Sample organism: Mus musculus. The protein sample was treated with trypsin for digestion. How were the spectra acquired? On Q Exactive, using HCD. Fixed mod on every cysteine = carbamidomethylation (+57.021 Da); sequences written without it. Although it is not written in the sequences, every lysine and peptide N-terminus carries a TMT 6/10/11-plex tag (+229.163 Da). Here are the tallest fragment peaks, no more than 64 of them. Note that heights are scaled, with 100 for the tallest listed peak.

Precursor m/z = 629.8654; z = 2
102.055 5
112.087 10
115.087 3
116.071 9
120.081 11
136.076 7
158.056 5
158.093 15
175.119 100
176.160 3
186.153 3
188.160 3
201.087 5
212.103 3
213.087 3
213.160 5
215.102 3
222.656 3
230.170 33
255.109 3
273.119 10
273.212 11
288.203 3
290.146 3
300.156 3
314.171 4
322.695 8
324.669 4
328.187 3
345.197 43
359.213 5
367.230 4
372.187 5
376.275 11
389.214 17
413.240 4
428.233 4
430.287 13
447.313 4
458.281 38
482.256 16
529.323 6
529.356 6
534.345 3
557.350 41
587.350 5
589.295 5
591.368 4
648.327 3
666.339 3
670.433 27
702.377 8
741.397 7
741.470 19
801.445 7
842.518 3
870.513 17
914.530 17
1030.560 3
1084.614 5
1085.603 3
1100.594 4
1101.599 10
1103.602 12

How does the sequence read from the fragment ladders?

Precursor at m/z 629.8654 and 2+, hence neutral mass 1257.716 Da.

For the y series, read from the C-terminus and start from water plus a proton (19.018):
y1 175.119: +156.101 = R
y2 290.146: +115.027 = D
y3 389.214: +99.068 = V
y5 589.295: +200.081 = a gap that fits A + E (order open)
y6 702.377: +113.082 = L/I
y7 801.445: +99.068 = V
y8 914.530: +113.085 = L/I
MH+ - last y ion: 344.19 = D with the terminal +229.16

Reading from the N-terminal end, the b series starts at a proton (1.007):
b1 345.197: +344.190 = D with the terminal +229.16
b2 458.281: +113.084 = L/I
b3 557.350: +99.069 = V
b4 670.433: +113.083 = L/I
b5 741.470: +71.037 = A
b6 870.513: +129.043 = E
b8 1084.614: +214.101 = a gap that fits D + V (order open)
Taking water and the last b ion from MH+ leaves 156.10 = R

We match the spectrum to DLVLAEVDR, calculated mass 1257.713 Da. Telling L from I takes more than these masses.

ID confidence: 99%
Annotation:
  175.12 y1+
  345.20 b1+
  557.35 b3+
  458.28 b2+
  230.17 whole tag
  670.43 b4+
  741.47 b5+
  389.21 y3+
  914.53 y8+
  870.51 b6+
  158.09 y1-NH3+
  430.29 a2+
  273.12 y2-NH3+
  112.09 imm. R-NH3
  702.38 y6+
  801.45 y7+
  529.36 a3+
  589.30 y5+
  1084.61 b8+
  102.06 imm. E
  372.19 y3-NH3+
  213.16 internal-LV
  201.09 internal-AE
  413.24 internal-VLAE
  314.17 internal-LAE
  290.15 y2+
  215.10 internal-VD
  842.52 a6+
  300.16 internal-AEV